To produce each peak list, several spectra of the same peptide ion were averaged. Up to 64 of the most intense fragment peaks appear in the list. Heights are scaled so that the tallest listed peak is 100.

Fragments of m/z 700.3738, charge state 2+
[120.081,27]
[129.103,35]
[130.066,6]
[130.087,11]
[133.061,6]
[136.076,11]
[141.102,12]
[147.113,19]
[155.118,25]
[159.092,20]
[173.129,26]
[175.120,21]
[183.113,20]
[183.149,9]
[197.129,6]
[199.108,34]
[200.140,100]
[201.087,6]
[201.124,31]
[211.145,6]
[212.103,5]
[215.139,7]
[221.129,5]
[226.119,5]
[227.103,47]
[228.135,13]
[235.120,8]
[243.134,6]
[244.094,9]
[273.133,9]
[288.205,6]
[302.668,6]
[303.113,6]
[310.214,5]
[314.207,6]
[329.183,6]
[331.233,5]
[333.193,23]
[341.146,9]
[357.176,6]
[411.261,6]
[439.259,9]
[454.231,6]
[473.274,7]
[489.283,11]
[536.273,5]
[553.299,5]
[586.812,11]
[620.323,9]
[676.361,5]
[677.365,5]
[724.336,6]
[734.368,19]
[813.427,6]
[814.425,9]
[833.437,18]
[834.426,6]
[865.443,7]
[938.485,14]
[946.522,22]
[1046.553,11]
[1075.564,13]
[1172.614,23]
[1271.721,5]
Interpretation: NIPELVNMGVWK, very strong
PTMs: none
Calculated mass: 1398.7330 Da
Peak identities:
mz,ion
147.113,y1
333.193,y2
489.283,y4
620.323,y5
734.368,y6
833.437,y7
946.522,y8
1075.564,y9
1172.614,y10
586.812,y10²⁺
228.135,b2
454.231,b4
129.103,y1-H2O
130.087,y1-NH3
200.140,a2
303.113,int NMG
439.259,int PELV
553.299,int PELVN
159.092,immonium W
834.426,y7 M+1

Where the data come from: Sample from Escherichia coli. Precursor fragmentation: HCD.